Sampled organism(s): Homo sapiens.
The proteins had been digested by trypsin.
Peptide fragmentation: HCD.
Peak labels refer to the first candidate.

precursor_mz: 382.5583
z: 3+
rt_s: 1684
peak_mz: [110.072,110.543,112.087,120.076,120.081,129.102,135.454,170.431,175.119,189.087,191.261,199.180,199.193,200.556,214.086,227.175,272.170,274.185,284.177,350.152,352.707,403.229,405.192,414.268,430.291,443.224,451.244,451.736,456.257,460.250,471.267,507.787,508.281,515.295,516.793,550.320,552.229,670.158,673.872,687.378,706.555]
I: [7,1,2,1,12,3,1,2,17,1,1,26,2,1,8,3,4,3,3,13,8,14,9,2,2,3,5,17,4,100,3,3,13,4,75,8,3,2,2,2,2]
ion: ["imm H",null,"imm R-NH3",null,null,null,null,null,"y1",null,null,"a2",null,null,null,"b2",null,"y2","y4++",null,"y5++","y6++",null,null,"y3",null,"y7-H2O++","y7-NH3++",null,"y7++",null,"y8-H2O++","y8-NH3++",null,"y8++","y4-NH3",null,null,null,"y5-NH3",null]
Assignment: LLNTHHRVR
Probability correct: 99%
Modifications: none
Molecular formula: C49H84N20O12
Precursor error: -4.1 ppm
Explained intensity: 78%
Bonds covered: 8 of 8
Protein: Stromal cell-derived factor 2-like protein 1 (SDF2L1, Q9HCN8)
Observed mass: 1144.653 Da
Residues whose order the peaks leave open: none